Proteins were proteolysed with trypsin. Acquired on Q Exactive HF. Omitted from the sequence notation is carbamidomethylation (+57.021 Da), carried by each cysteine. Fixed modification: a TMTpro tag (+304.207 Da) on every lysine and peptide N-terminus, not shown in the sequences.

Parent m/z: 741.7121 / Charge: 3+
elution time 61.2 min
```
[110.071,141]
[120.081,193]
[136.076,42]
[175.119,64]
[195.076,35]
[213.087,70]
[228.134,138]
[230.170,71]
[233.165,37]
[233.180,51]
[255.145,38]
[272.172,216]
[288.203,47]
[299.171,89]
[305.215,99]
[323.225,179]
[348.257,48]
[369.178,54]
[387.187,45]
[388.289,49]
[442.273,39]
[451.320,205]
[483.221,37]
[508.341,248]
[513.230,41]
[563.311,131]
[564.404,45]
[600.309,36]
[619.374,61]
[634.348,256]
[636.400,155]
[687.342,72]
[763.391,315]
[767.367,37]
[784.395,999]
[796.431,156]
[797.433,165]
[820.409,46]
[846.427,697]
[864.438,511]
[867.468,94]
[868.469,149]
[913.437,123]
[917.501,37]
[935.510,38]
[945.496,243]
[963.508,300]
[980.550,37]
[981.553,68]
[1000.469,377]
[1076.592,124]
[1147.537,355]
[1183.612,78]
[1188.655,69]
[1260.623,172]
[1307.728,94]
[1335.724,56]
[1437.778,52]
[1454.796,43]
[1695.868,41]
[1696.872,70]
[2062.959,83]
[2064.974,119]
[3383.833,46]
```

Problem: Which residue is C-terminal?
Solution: Arginine, i.e. R.

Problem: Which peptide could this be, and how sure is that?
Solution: NSGAETVLFSEPSAQEPR - 99%

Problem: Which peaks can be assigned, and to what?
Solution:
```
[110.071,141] n/a
[120.081,193] imm. F
[136.076,42] n/a
[175.119,64] y1
[195.076,35] n/a
[213.087,70] n/a
[228.134,138] n/a
[230.170,71] n/a
[233.165,37] n/a
[233.180,51] n/a
[255.145,38] y2-NH3
[272.172,216] y2
[288.203,47] n/a
[299.171,89] n/a
[305.215,99] whole tag
[323.225,179] n/a
[348.257,48] n/a
[369.178,54] n/a
[387.187,45] n/a
[388.289,49] n/a
[442.273,39] n/a
[451.320,205] n/a
[483.221,37] n/a
[508.341,248] n/a
[513.230,41] PSAQE internal
[563.311,131] b3
[564.404,45] n/a
[600.309,36] y5
[619.374,61] n/a
[634.348,256] b4
[636.400,155] n/a
[687.342,72] y6
[763.391,315] b5
[767.367,37] y7-NH3
[784.395,999] y7
[796.431,156] n/a
[797.433,165] n/a
[820.409,46] n/a
[846.427,697] b6-H2O
[864.438,511] b6
[867.468,94] n/a
[868.469,149] n/a
[913.437,123] y8
[917.501,37] n/a
[935.510,38] a7
[945.496,243] b7-H2O
[963.508,300] b7
[980.550,37] n/a
[981.553,68] n/a
[1000.469,377] y9
[1076.592,124] b8
[1147.537,355] y10
[1183.612,78] n/a
[1188.655,69] n/a
[1260.623,172] y11
[1307.728,94] n/a
[1335.724,56] n/a
[1437.778,52] n/a
[1454.796,43] n/a
[1695.868,41] n/a
[1696.872,70] n/a
[2062.959,83] n/a
[2064.974,119] n/a
[3383.833,46] n/a
```

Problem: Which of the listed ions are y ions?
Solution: y1, y2, y5, y6, y7, y8, y9, y10 and y11.

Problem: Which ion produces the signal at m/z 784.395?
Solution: m/z 784.395, ion y7, the last 7 residues (PSAQEPR), charge 1+.

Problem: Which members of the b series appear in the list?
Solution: b3, b4, b5, b6, b7 and b8.

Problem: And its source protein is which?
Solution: NHS-like 1 (Nhsl1, A0A8I6ASC1), residues 1158 to 1175.